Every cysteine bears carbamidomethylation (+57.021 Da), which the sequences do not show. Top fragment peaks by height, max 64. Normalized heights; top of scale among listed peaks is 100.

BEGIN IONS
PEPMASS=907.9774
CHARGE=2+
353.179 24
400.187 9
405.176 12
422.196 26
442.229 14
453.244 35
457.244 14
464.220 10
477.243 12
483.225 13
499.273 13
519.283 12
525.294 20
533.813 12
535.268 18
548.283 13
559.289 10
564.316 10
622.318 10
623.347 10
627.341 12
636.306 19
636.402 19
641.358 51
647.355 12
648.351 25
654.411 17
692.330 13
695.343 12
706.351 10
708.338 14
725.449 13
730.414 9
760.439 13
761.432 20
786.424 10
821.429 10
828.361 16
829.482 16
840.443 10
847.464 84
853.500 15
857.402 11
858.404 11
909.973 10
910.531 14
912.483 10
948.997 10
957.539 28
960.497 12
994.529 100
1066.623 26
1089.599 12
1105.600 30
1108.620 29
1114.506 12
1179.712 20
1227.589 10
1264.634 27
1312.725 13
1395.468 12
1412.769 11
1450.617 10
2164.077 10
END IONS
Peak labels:
SLQQ internal 457.244
y4 519.283
y5 647.355
b7 708.338
y6 760.439
b8 821.429
y7 847.464
y8 994.529
y9-H2O 1089.599
y12 1412.769
Rank 1: LMSATGFLFSLQQFPK, probability 90%
PTMs: none | Chemical formula: C86H131N19O22S | Calculated monoisotopic mass: 1813.9437 Da | Share of listed intensity explained: 25% | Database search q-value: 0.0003 | Protein's organism: Mus musculus | Order not fixed by the main ion series: L1-A4, T5-F7, Q13-K16

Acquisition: Sampled organism(s): Mus musculus. The sample: material: sperm from caudal epididymis; time: 8 weeks old; multiplexed genotypes: Tmem232 knockout and wild type. Proteins were digested with trypsin. Mass spectrometer: timsTOF Pro. Charge deconvolution was applied to those fragments whose charge was readable.